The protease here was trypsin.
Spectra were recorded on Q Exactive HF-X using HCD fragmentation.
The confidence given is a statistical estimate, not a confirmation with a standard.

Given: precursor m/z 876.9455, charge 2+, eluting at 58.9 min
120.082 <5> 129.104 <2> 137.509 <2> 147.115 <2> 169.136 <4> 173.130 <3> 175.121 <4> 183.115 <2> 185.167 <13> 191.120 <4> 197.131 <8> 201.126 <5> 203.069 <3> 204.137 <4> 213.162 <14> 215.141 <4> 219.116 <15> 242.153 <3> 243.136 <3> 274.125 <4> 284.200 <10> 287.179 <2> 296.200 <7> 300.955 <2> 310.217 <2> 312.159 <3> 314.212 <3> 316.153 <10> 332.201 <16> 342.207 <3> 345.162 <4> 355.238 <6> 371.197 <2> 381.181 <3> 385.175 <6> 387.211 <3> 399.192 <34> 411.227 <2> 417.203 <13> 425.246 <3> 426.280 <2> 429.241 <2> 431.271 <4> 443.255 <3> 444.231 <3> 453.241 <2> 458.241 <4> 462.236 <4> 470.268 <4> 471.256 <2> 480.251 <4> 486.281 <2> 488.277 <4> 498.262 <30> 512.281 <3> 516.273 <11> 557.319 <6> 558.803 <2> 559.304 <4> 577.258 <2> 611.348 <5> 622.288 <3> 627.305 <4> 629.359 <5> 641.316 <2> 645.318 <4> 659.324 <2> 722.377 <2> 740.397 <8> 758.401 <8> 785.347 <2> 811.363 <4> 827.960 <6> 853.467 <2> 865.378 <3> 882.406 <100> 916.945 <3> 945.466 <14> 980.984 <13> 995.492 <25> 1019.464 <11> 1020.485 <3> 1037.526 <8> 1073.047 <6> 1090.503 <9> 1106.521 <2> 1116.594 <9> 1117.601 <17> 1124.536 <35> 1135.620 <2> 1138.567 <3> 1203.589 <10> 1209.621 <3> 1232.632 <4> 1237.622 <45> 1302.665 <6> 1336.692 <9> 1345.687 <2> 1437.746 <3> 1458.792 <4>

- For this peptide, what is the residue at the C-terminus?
  R, that is, arginine.

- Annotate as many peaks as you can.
  y1 +R = 175.121; y5 = 622.288; y6 +Y = 785.347; y7 +P = 882.406; y8 +I = 995.492; y9 +E = 1124.536; y10 +I = 1237.622; y11 +V = 1336.692; y12 +T = 1437.746; b2 +SD = 203.069; b3 +L = 316.153; b4 +T = 417.203; b5 +V = 516.273; b6 +I = 629.359; b7 +E = 758.401; y7-NH3 = 865.378; y9-H2O = 1106.521; b4-H2O = 399.192; b5-H2O = 498.262; b6-H2O = 611.348; b7-H2O = 740.397; a5 = 488.277; TV-CO internal = 173.130; TV-H2O internal = 183.115; LT-H2O internal = 197.131; TV internal = 201.126; LT internal = 215.141; IE internal = 243.136; LTV-H2O internal = 296.200; LTV internal = 314.212; VIE internal = 342.207; DLTV internal = 429.241; TVIE internal = 443.255

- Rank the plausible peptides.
  * SDLTVIEIPYGQMMR | firm
Apparently also in the isolation window: IVAAMALAGSENSLVLAHAAYDETGR, 3+, precursor 877.46. Ions: b2 = 213.162; b3 = 284.200; b4 = 355.238; y4 = 462.236; b5 = 486.281; b6 = 557.319; y7 = 811.363; y9 = 1019.464; y10 = 1090.503; y11 = 1203.589; y12 = 1302.665